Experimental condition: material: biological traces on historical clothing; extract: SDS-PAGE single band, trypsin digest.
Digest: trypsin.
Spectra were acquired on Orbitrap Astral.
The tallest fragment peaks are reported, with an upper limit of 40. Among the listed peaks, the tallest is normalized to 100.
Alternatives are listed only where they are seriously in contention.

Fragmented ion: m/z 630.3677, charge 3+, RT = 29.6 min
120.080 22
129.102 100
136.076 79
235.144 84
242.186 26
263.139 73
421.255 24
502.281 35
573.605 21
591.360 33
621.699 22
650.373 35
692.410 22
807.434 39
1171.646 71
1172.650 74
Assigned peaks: 120.080 = immonium F, 136.076 = immonium Y, 235.144 = a2+, 242.186 = int LK, 263.139 = b2+, 421.255 = y3+, 502.281 = y9++, 591.360 = y5+, 650.373 = y12++, 692.410 = y6+, 807.434 = y7+, 1171.646 = y11+, 1172.650 = y11+ M+1
Match: VYLTLKPAPVDTGIVFR (0.99)
Modifications: none
Calculated mass: 1888.0822 Da
Share of listed intensity explained: 81%
Backbone bonds with an ion: 8 of 16
Precursor neutral mass: 1888.081 Da
Residues whose order the peaks leave open: V1-Y2, L3-L5, P7-A8, P9-V10, G13-I14, V15-R17